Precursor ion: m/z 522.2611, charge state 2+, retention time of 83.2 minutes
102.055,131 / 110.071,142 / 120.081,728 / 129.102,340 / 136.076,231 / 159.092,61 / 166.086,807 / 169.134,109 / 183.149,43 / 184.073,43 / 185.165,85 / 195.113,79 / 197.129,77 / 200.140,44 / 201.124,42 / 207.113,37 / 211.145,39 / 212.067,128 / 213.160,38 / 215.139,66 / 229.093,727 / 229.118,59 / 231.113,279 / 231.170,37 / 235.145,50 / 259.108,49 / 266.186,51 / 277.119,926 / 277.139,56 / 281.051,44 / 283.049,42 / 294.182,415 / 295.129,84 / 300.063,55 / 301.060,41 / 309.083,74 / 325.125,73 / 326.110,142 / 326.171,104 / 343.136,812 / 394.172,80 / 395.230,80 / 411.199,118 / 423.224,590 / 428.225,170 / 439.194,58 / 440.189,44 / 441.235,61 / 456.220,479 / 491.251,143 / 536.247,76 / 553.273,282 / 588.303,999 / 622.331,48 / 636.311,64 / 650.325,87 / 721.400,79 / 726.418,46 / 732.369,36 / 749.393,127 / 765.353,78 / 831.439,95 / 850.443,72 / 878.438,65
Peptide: NNNIPPVEF
Certainty: firm, 99%
Alternative assignments: none in contention
Modified residues: none; Elemental formula: C47H70N12O15; Monoisotopic mass: 1042.5084 Da; Precursor error: -0.7 ppm; Matched intensity: 78%; Cleavages seen: 7 of 8; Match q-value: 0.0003; Protein: Nucleoporin p54 (NUP54, Q7Z3B4); Location: 156-164; Measured neutral mass: 1042.508 Da
Peak labels:
- imm E, 102.055
- imm F, 120.081
- y1, 166.086
- internal-PV-CO, 169.134
- internal-IP-CO, 183.149
- internal-PP, 195.113
- internal-PV, 197.129
- internal-VE-CO, 201.124
- internal-IP, 211.145
- b2-NH3, 212.067
- b2, 229.093
- internal-VE, 229.118
- y2-H2O, 277.119
- internal-PPV, 294.182
- y2, 295.129
- b3-H2O, 325.125
- b3-NH3, 326.110
- internal-PVE, 326.171
- b3, 343.136
- internal-PPVE, 423.224
- a4, 428.225
- b4-NH3, 439.194
- b4, 456.220
- y4, 491.251
- b5-NH3, 536.247
- b5, 553.273
- y5, 588.303
- a6, 622.331
- b6, 650.325
- a7, 721.400
- b7-NH3, 732.369
- b7, 749.393
- a8, 850.443
- b8, 878.438

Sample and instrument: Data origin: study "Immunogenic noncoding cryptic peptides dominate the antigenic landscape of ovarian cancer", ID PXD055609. The sample analysed here came from Homo sapiens. The study asks whether HLA class I presents immunogenic cryptic peptides from noncoding genomic regions in ovarian cancer. HLA-I immunopeptidomics combined with RNA sequencing was applied to five metastatic ovarian tumors, and prioritized cryptic peptides were tested for stimulation of autologous CD8+ T cells. Sample details: clinical group: metastatic ovarian cancer; extract: HLA class I immunopeptidome. The samples were not digested with a protease. Instrument: Orbitrap Eclipse (fragmentation by HCD).